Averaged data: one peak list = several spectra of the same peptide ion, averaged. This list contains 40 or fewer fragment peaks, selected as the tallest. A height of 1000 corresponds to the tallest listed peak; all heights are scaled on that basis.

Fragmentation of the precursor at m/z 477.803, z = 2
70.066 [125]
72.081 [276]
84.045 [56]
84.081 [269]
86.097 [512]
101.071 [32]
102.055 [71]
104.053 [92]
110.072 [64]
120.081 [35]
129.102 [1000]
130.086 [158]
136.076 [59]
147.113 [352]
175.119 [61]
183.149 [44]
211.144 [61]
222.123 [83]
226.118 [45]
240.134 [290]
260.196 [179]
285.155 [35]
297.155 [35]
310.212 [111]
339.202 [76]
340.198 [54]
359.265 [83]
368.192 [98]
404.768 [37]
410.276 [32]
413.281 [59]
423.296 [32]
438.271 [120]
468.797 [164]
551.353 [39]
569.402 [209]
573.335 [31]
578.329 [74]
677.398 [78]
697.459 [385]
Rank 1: EKGAPIVIK
Reliability: 0.99
Alternative assignments: none in contention
Elemental formula: C44H79N11O12
Calculated mass: 953.5910 Da
Share of listed intensity explained: 87%
Protein match: Phosphoribosylamine--glycine ligase (purD, P15640)
Taxon: Escherichia coli
Residues whose order the peaks leave open: G3-A4, P5-I6
What each peak is: 70.066: immonium P, 72.081: immonium V, 84.045: immonium E-H2O, 84.081: immonium K-NH3, 86.097: immonium L/I, 102.055: a(1), 129.102: y(1)-H2O, 130.086: y(1)-NH3, 147.113: y(1), 183.149: internal PI-CO, 211.144: internal PI, 226.118: internal GAP, 240.134: b(2)-H2O, 260.196: y(2), 297.155: b(3)-H2O, 310.212: internal PIV, 339.202: b(7)-H2O++, 359.265: y(3), 368.192: b(4)-H2O, 404.768: y(8)-NH3++, 413.281: y(8)++, 423.296: internal PIVI, 468.797: p-H2O++, 569.402: y(5), 578.329: b(6)-H2O, 677.398: b(7)-H2O, 697.459: y(7)

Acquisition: Derived from Escherichia coli. Ions fragmented via HCD.